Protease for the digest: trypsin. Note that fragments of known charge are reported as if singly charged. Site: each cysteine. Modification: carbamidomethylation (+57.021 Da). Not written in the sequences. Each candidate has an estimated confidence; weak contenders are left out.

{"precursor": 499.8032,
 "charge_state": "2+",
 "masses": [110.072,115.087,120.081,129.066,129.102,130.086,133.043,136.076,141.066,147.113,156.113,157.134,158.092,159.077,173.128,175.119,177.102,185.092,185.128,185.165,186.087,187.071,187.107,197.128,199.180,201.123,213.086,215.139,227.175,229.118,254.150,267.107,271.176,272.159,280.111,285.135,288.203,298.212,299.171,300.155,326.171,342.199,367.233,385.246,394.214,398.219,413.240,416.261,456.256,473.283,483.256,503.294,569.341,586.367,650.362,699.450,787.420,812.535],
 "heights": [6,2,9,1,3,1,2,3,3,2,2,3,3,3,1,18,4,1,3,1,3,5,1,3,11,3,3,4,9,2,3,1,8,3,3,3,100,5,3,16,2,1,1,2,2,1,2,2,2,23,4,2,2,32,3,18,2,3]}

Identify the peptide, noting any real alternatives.
ADIILGQIR, probability 0.99

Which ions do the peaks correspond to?
158.092 is y1-NH3; 159.077 is a2; 175.119 is y1; 186.087 is int. GQ; 187.071 is b2; 199.180 is int. II-CO; 201.123 is int. DI-CO; 227.175 is int. II; 229.118 is int. DI; 271.176 is y2-NH3; 272.159 is a3; 288.203 is y2; 299.171 is int. LGQ; 300.155 is b3; 342.199 is int. DII; 385.246 is a4; 413.240 is b4; 416.261 is y3; 456.256 is y4-NH3; 473.283 is y4; 569.341 is y5-NH3; 586.367 is y5; 699.450 is y6; 812.535 is y7

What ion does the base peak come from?
Assignment for m/z 288.203: y2, i.e. the last 2 residues (IR), charge 1+.

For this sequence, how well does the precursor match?
Theoretical m/z 499.8033; mass error -0.2 ppm.

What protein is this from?
Dynactin subunit 1 (LOC126912239, A0A9R0E634, Spodoptera frugiperda), residues 659 to 667; it is shared, with other genes numbering 2.